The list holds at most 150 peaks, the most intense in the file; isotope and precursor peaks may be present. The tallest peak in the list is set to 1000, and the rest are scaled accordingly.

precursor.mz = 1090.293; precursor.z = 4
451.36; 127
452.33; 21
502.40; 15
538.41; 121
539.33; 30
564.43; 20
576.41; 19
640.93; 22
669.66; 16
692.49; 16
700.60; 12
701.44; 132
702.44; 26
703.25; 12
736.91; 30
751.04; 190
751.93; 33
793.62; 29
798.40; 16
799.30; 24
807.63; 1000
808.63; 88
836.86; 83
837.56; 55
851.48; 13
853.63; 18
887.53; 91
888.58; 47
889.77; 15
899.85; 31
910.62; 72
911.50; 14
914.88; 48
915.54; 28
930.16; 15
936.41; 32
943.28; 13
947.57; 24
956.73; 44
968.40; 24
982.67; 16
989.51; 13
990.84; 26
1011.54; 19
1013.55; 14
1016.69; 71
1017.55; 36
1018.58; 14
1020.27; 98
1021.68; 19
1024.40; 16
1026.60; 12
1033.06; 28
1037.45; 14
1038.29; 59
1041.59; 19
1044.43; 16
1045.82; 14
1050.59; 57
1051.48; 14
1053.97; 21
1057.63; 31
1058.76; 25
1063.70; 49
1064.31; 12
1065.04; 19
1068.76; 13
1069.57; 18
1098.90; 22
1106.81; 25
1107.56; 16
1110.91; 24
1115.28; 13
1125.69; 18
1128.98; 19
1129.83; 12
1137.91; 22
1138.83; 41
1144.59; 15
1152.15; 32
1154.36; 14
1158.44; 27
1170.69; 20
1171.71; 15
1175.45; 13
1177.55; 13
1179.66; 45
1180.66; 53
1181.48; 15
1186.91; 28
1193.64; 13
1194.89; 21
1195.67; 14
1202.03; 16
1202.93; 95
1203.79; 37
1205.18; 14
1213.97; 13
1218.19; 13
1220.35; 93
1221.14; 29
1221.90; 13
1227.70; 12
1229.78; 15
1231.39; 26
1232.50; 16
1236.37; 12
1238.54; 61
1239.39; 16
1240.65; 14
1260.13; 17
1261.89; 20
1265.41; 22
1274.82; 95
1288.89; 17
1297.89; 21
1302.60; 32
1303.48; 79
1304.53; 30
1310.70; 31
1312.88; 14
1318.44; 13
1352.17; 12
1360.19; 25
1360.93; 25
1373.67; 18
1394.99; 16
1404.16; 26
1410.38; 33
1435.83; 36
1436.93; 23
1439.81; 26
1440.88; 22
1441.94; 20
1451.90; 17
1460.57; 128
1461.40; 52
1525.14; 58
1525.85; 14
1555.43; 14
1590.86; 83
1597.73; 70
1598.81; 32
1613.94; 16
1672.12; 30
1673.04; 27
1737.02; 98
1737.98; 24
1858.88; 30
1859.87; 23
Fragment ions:
y1 451.36
y1+i 452.33
y2 538.41
y2+i 539.33
b6(2+) 640.93
y3 701.44
y3+i 702.44
b8(2+) 751.04
b9(2+) 807.63
y4 887.53
y4+i 888.58
y5 1016.69
y5+i 1017.55
y6 1179.66
b16(2+) 1202.93
y7 1310.70
b19(2+) 1360.19
y8 1439.81
y8+i 1440.88
b21(2+) 1460.57
Best candidate: [+304.2071]-DK[+304.2071]NGQEGYIPSNYVTEAEDSIEMYEWYSK[+304.2071], probability 99%
Modified residues: a TMTpro tag on the N-terminus, a TMTpro tag on K2 and a TMTpro tag on K29
Theoretical neutral mass: 4357.1194 Da
Share of listed intensity explained: 39%
Bonds covered: 13 of 28
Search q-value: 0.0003
Protein match: Tyrosine-protein kinase BTK (BTK, Q06187)
Protein positions: 256-284
Protein's organism: Homo sapiens
Order not fixed by the main ion series: D1-E6, G7-Y8, P10-E16, A17-D19, S20-I21

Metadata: organism=Homo sapiens. Conditions of this sample: strain: Ramos; material: cells. Proteins were digested with trypsin. Note that fragmentation was by CID. Fragment tolerance: 0.5 m/z.